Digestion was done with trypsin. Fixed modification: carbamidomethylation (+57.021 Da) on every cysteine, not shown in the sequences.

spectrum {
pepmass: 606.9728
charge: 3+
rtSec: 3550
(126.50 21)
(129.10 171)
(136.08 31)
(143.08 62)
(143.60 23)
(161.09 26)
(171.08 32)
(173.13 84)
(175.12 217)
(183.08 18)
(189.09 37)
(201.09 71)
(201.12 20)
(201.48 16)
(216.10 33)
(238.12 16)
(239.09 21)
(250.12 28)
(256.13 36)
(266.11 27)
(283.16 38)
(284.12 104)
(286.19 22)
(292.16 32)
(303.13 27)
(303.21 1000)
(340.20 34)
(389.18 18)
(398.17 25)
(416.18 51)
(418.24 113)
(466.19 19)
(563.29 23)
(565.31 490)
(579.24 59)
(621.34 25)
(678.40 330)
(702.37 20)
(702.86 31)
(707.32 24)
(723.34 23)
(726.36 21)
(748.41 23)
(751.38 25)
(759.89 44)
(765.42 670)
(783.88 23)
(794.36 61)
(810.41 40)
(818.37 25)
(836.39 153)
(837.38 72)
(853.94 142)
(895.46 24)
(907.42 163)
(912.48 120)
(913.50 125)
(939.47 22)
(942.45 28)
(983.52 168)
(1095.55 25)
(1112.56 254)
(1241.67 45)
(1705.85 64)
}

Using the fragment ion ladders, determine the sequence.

The precursor's neutral mass is 1817.897 Da, given m/z 606.9728 and charge 3+.

For the y series, read from the C-terminus and start from water plus a proton (19.018):
y1 175.12: +156.10 = R
y2 303.21: +128.09 = K
y3 418.24: +115.03 = D
y4 565.31: +147.07 = F
y5 678.40: +113.09 = L/I
y6 765.42: +87.02 = S
y7 912.48: +147.06 = F
y8 983.52: +71.04 = A
y9 1112.56: +129.04 = E
y? 1705.85: +593.29 = unidentified residues
Step from the last y ion to MH+: 113.05 = A with the terminal +42.01

b ions, from the N-terminus, starting at a proton (1.007):
b2 201.09: +200.08 = a gap that could be A + E
b4 416.18: +215.09 = a gap that could be N + T, or Q + S
b5 579.24: +163.06 = Y
b7 836.39: +257.15 = a gap that could be E + K, or R + T
b8 907.42: +71.03 = A

Between the cleavages of b 201.09 and y 1705.85, by the precursor mass: 87.03 = S
Between the cleavages of b 579.24 and y 1112.56, by the precursor mass: 128.11 = K

Sequence with mass gaps: [Acetyl]-AS<gap 215.09>YKEAFSLFDKR. Each L may be isoleucine.

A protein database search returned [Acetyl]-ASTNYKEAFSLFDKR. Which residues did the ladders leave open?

TN accounts for the 215.09 gap (calc. 215.091).
Peptide mass: 1817.895 Da (calculated).

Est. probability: 99%
Peak labels: imm Y at 136.08, y2-17(2+) at 143.60, internal-ST-28 at 161.09, internal-ST-18 at 171.08, internal-SL-28 at 173.13, y1 at 175.12, b2-18 at 183.08, internal-ST at 189.09, b2 at 201.09, internal-SL at 201.12, internal-TN at 216.10, y4(2+) at 283.16, b3-18 at 284.12, y2-17 at 286.19, internal-YK at 292.16, internal-STN at 303.13, y2 at 303.21, b4-18 at 398.17, b4 at 416.18, y3 at 418.24, y4 at 565.31, b5 at 579.24, y5 at 678.40, y11(2+) at 702.37, y6-17 at 748.41, y6 at 765.42, b7-18 at 818.37, b7 at 836.39, y7-17 at 895.46, b8 at 907.42, y7 at 912.48, y8 at 983.52, y9-17 at 1095.55, y9 at 1112.56, y14 at 1705.85